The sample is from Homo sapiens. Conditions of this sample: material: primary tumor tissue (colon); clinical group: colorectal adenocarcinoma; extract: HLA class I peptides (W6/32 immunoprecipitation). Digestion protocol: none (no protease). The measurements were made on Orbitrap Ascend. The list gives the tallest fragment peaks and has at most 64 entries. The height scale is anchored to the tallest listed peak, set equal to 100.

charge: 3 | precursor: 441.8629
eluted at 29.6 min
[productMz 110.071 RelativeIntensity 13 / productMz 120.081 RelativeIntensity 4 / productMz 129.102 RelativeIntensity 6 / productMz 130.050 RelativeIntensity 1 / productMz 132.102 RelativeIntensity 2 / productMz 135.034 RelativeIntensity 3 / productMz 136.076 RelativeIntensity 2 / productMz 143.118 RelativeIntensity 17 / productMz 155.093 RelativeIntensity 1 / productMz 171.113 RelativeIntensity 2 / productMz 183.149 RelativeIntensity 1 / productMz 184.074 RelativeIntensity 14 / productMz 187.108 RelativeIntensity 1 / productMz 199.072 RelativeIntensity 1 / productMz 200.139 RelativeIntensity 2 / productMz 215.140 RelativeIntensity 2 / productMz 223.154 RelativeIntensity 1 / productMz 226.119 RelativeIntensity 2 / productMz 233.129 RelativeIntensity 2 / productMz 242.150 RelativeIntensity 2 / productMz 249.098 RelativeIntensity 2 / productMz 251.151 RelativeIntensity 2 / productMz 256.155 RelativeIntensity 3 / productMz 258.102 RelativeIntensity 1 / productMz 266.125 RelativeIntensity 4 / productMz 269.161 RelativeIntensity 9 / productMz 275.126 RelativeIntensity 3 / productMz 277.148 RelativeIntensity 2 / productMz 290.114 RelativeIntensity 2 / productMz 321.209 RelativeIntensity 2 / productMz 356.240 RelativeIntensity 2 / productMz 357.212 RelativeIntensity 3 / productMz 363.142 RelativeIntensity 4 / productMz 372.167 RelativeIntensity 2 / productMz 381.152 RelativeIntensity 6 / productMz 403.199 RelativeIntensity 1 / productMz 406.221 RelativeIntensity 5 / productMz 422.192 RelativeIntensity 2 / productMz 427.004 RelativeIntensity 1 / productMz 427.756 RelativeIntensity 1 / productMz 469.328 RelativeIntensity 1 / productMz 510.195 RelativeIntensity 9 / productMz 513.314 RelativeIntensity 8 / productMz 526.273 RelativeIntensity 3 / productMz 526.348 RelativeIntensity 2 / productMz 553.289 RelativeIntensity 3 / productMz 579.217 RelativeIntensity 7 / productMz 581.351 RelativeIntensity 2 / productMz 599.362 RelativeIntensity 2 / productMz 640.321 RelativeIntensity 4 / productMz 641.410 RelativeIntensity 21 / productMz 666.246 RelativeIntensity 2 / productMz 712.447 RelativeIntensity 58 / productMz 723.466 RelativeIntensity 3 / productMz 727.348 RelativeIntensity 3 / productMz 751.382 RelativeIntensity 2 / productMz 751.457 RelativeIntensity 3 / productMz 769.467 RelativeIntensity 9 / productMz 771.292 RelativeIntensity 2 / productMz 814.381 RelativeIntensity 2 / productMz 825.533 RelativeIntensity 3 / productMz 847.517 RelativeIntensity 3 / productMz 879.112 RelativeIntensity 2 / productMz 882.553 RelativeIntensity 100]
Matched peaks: Imm-H = 110.071, Imm-F = 120.081, y1 = 132.102, b2-NH3 = 249.098, y2-H2O = 251.151, b2 = 266.125, y2 = 269.161, y4^2+ = 277.148, b5-H2O^2+ = 290.114, b3-H2O = 363.142, internal SFH = 372.167, b3 = 381.152, y3 = 406.221, internal FHH = 422.192, b4 = 510.195, y4 = 553.289, b5-H2O = 579.217, y5 = 640.321, b6-H2O = 666.246, y6 = 727.348, b7 = 771.292, y7 = 814.381
Proposed peptide: HQDESSSFHHL (near certain)
Mods: none | Chemical formula: C56H78N18O20 | Precursor error: +2.2 ppm | Bonds covered: 9 of 10 | Protein: A-kinase anchor protein 11 (AKAP11, Q9UKA4) | Taxon: Homo sapiens | Order taken from the database: H1-Q2
Likely interfering peptide: GLAKRPGAL (2+), giving b2 = 171.113, b3 = 242.150, y4 = 357.212, y5 = 513.314, b5 = 526.348, y6 = 641.410, y7 = 712.447, b8 = 751.457, y8 = 825.533